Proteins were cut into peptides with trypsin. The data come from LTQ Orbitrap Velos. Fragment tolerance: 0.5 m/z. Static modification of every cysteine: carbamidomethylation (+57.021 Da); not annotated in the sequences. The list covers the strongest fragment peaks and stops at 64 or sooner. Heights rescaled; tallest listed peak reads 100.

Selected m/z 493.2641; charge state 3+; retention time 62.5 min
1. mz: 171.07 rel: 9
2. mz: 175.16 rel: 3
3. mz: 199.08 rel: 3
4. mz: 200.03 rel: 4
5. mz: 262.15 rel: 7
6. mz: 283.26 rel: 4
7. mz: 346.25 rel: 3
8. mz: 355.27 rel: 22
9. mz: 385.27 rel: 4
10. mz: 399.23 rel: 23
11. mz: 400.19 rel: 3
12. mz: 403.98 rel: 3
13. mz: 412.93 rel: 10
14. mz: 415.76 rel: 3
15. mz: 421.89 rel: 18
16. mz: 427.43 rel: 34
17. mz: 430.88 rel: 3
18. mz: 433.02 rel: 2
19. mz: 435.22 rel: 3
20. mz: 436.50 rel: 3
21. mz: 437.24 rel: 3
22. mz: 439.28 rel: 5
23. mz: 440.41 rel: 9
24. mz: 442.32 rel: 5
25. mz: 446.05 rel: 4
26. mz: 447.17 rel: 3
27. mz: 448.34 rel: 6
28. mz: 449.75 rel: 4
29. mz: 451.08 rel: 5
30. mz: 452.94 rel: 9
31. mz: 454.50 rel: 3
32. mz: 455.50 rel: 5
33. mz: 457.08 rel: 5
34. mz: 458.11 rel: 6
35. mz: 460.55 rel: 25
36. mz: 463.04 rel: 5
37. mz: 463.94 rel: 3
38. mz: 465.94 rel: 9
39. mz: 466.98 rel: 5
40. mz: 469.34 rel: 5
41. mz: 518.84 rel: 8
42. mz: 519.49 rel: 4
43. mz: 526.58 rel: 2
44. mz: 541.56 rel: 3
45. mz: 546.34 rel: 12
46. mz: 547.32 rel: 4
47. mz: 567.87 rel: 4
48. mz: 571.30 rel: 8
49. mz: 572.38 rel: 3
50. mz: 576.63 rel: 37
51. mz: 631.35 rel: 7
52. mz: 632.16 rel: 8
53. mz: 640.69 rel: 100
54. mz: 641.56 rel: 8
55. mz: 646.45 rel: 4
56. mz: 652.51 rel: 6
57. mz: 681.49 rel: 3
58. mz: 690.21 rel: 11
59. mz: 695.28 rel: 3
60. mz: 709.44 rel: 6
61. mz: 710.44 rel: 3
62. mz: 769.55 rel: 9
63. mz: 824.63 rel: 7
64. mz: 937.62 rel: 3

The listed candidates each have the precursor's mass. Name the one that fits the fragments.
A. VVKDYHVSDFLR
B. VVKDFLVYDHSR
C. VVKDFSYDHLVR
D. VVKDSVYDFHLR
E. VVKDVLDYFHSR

The peptide is VVKDVLDYFHSR (E).

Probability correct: 0.99
Labelled peaks:
- y1, 175.16
- y2, 262.15
- y5 2+, 355.27
- y3, 399.23
- y3 M+1, 400.19
- y6 2+, 412.93
- y10 3+, 427.43
- b4, 442.32
- y11 3+ or y7-H2O 2+, 460.55
- y7 2+, 469.34
- y8 2+, 518.84
- y4, 546.34
- y4 M+1, 547.32
- y9 2+, 576.63
- y10 2+, 640.69
- b11 2+, 652.51
- y11 2+, 690.21
- y5, 709.44
- y5 M+1, 710.44
- b7, 769.55
- y7, 937.62